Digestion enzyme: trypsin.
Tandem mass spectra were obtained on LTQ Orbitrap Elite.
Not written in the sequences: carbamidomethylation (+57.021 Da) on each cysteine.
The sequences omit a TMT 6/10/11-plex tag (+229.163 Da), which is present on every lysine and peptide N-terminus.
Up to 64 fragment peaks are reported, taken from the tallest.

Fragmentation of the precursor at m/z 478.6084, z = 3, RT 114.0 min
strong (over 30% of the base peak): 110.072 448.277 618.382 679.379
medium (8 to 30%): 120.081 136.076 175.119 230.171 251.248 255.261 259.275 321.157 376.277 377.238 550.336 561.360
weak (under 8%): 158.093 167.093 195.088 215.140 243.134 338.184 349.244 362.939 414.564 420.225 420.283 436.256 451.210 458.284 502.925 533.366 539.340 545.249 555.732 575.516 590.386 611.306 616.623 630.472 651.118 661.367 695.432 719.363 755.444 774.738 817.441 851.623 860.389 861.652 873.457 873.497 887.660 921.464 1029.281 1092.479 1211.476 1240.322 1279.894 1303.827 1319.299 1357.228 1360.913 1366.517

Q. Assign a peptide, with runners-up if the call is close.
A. FALGHELVYR
Assignment confidence: 0.99

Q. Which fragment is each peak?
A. 110.07 is immonium H; 618.38 is b4; 679.38 is y5; 448.28 is b2; 550.34 is y4; 561.36 is b3; 321.16 is y2-NH3; 136.08 is immonium Y; 230.17 is tag ion; 175.12 is y1; 120.08 is immonium F; 377.24 is b1; 873.46 is y7; 243.13 is EL internal; 420.28 is a2; 338.18 is y2; 349.24 is a1; 590.39 is a4; 215.14 is EL-CO internal; 420.23 is y3-NH3; 158.09 is y1-NH3; 167.09 is GH-CO internal; 661.37 is y5-H2O; 533.37 is a3; 755.44 is b5; 195.09 is GH internal